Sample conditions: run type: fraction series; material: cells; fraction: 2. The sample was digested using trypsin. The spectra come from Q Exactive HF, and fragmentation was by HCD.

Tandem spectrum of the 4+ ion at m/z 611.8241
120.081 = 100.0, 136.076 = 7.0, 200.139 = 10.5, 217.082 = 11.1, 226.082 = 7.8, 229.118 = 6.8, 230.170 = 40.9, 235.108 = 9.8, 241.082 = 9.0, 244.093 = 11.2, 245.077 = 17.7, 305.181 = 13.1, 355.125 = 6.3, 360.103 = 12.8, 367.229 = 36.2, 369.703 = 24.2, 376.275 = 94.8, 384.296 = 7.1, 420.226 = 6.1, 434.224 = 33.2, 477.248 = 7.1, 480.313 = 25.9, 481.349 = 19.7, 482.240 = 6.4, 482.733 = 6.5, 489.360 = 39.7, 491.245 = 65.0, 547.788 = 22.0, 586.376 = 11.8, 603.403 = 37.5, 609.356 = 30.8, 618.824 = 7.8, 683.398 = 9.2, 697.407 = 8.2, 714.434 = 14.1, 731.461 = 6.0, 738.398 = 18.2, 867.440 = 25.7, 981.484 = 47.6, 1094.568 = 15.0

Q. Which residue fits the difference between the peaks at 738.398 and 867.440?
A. Spacing 129.042 -> glutamate (E), residue mass 129.043.

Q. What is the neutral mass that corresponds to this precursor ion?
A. Subtract 1.00728 from the m/z and multiply the result by 4: 2443.267 Da.

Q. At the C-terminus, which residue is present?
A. That is lysine (K).

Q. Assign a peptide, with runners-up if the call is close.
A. (tmt)-HIEEENLIDEDFQNLK(tmt)
Chance of being right: 0.99

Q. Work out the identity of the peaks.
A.
120.08	imm(F)
376.28	y1
491.25	b6(2+)
981.48	b6
230.17	tag ion
489.36	y2
603.40	y3
367.23	b1
434.22	b5(2+)
609.36	b3
480.31	b2
867.44	b5
369.70	b4(2+)
547.79	b7(2+)
738.40	b4
245.08	internal-DE
1094.57	b7
714.43	y4-17
305.18	b3(2+)
360.10	internal-DED
586.38	y3-17
244.09	internal-EN
217.08	internal-DE-28
226.08	internal-EN-18
229.12	internal-ID
482.73	b6-17(2+)
482.24	b6-18(2+)
731.46	y4

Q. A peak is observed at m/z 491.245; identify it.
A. The identity of the m/z 491.245 peak is b6(2+): the first 6 residues (HIEEEN), charge 2+.

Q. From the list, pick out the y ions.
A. y1, y2, y3 and y4.

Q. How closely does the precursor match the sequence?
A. The expected m/z is 611.8232, making the error +1.5 ppm.

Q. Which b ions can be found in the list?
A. b1, b2, b3, b4, b5, b6 and b7.